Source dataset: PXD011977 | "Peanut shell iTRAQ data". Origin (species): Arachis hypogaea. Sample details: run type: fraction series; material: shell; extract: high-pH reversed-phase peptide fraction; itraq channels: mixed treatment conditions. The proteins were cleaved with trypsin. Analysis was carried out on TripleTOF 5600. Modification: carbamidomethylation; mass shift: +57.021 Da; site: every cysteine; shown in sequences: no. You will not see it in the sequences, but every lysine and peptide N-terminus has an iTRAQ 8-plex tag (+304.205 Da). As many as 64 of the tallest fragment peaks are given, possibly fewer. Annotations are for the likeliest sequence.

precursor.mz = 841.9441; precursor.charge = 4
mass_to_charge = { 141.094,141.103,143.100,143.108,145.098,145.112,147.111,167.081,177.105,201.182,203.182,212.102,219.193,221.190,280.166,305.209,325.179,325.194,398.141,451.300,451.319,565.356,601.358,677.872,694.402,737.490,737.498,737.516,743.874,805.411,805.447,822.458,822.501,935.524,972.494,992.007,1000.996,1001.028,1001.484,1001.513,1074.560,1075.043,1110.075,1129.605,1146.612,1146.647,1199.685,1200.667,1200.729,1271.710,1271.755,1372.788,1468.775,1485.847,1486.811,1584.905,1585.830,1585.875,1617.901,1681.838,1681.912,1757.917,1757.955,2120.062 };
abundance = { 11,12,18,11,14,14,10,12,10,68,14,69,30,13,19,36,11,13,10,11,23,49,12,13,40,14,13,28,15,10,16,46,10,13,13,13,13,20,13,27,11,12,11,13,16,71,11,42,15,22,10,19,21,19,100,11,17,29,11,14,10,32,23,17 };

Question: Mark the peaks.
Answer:
ion	m/z
y1	451.319
y2	565.356
y3	694.402
y4	822.458
y7	1146.647
b1	737.516
b5	1200.667
b6	1271.710
b7	1372.788
b8	1486.811
b9	1585.875
b11	1757.917
b13 2+	972.494
b14 2+	1000.996
b15 2+	1074.560
b16 2+	1110.075
y4-NH3	805.447
y7-NH3	1129.605
y8-H2O	1199.685
b7-H2O 2+	677.872
b8-H2O	1468.775
b14-H2O 2+	992.007
internal PN	212.102
whole tag	305.209

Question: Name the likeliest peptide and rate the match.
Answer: KYGQDATNVGDEGGFAPNIQENK
Confidence: firm, 99%

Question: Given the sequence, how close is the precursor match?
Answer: m/z calculated: 841.9439. Resulting error: +0.3 ppm.

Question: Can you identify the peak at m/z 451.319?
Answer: m/z 451.319 is identified as y1, representing the last residue (K), charge 1+.